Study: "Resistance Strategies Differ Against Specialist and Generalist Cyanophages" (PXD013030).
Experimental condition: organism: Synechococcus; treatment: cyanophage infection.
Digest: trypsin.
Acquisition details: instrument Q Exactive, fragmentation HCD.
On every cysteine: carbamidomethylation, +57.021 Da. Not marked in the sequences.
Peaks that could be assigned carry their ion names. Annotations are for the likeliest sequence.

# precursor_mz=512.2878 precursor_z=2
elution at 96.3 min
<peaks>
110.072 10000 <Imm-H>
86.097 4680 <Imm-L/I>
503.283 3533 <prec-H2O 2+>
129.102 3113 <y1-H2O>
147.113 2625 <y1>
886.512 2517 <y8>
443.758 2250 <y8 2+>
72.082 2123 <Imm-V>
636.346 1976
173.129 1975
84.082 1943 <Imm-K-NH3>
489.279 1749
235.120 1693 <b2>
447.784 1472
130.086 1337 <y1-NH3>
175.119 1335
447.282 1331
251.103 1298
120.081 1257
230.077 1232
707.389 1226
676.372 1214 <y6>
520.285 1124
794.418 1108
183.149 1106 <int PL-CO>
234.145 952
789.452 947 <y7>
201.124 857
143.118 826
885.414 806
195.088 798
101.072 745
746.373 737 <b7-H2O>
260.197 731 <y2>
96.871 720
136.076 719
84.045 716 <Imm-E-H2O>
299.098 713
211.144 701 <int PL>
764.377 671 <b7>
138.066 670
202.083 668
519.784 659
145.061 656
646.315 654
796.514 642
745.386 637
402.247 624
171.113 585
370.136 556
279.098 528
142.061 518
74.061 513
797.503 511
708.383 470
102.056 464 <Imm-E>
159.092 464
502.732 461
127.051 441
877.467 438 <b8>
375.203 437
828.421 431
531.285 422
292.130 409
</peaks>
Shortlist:
- HPLVEGMLK (confidence 0.99)
Mods: none | Calculated mass: 1022.5583 Da | Precursor mass error: +2.7 ppm | Share of listed intensity explained: 55% | Cleavages seen: 5 of 8 | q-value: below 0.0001 | Observed mass: 1022.561 Da